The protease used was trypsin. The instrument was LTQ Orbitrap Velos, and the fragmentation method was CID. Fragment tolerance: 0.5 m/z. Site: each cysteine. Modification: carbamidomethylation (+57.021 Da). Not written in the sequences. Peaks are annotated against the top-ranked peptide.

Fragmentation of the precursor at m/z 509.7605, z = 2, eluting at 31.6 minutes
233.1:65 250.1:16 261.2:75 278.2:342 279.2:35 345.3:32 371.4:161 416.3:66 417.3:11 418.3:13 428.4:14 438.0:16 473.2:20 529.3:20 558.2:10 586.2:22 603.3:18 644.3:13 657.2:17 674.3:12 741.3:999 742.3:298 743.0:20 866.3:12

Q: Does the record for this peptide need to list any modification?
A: The answer is no.

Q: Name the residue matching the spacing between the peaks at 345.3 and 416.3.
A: Observed difference: 71.0. Matching residue: alanine (A). Residue mass: 71.0.

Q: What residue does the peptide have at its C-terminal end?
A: Lysine [K].

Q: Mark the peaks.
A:
b2-NH3 261.2
b2 278.2
y3 345.3
y7++ 371.4
y4 416.3
y4 M+1 417.3
b5-NH3 586.2
y7 741.3
y7 M+1 742.3

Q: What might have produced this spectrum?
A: YNPDIAPTK (confidence 0.99)

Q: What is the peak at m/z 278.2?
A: m/z 278.2 is b2: the first 2 residues (YN), charge 1+.

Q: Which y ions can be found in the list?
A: y3, y4 and y7.

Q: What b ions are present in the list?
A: b2.

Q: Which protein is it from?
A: PydP transporter, NCS1 nucleoside transporter family (pydP, Q88FQ2), residues 29 to 37.